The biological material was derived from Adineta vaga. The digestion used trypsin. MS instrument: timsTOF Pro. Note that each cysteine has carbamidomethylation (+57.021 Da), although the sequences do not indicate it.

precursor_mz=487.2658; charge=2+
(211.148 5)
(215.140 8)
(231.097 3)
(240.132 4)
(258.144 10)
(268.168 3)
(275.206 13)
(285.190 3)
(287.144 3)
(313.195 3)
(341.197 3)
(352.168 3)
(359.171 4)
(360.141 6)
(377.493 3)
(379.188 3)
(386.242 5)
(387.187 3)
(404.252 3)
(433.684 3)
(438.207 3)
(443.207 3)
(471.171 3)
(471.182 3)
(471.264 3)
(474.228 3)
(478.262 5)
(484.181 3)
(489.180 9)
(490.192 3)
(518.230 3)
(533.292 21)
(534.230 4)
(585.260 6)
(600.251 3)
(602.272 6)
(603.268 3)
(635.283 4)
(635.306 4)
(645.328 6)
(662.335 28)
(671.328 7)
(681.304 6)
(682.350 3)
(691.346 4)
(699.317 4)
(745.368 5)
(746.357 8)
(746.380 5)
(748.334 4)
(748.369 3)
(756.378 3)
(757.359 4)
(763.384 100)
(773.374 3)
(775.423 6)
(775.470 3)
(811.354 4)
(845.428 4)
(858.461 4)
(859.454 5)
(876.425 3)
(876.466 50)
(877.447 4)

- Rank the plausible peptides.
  {"PLTEEEKK": "99%"}

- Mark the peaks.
  b2 (211.148); internal-LT (215.140); internal-TE (231.097); y4-H2O^2 (258.144); y2 (275.206); internal-TEE (360.141); y3-H2O (386.242); internal-EEK (387.187); y3 (404.252); precursor-H2O^2 (478.262); internal-TEEE (489.180); y4 (533.292); y5 (662.335); a6 (671.328); b6-H2O (681.304); b6 (699.317); y6-H2O (745.368); y6-NH3 (746.357); y6 (763.384); y7-H2O (858.461); y7-NH3 (859.454); y7 (876.466)